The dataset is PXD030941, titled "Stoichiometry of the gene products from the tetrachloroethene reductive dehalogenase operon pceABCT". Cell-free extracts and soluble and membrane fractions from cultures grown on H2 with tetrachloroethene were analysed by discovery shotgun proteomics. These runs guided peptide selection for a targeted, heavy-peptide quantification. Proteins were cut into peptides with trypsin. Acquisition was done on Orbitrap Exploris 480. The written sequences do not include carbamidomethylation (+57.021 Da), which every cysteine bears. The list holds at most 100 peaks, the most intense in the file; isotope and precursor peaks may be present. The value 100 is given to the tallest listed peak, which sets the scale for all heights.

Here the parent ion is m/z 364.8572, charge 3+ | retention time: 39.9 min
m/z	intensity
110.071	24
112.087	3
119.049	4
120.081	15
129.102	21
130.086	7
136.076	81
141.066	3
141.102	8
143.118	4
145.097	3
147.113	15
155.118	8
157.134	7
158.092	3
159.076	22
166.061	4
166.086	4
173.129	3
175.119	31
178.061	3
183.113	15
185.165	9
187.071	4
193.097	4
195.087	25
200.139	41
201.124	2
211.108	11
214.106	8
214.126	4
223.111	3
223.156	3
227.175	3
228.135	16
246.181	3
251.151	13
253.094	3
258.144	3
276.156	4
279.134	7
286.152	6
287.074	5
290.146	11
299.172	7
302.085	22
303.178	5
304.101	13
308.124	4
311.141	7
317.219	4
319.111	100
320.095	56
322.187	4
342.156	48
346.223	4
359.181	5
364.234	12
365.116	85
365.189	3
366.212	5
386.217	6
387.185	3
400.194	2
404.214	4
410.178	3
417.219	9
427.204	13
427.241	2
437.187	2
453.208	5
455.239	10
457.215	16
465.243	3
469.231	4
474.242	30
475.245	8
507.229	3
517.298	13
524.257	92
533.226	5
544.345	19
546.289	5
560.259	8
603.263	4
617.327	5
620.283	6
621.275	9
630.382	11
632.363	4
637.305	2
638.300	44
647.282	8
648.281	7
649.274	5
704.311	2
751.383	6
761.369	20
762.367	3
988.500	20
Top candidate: NLNINPHDR
Estimated confidence: secure, 99%
Mods: none; Share of listed intensity explained: 26%; Bond coverage: 7 of 8; Observed mass: 1091.550 Da; Order not shown by the fragments: N1-L2
Annotated peaks: imm(H) 110.07 | imm(R-NH3) 112.09 | y1-NH3+ 158.09 | y1+ 175.12 | a2+ 200.14 | b2-NH3+ 211.11 | y3++ 214.11 | b2+ 228.14 | y2+ 290.15 | y5-NH3++ 311.14 | precursor-NH3+++ 359.18 | y3-NH3+ 410.18 | y3+ 427.20 | y4-NH3+ 507.23 | y4+ 524.26 | y5-NH3+ 621.28 | y5+ 638.30 | y6+ 751.38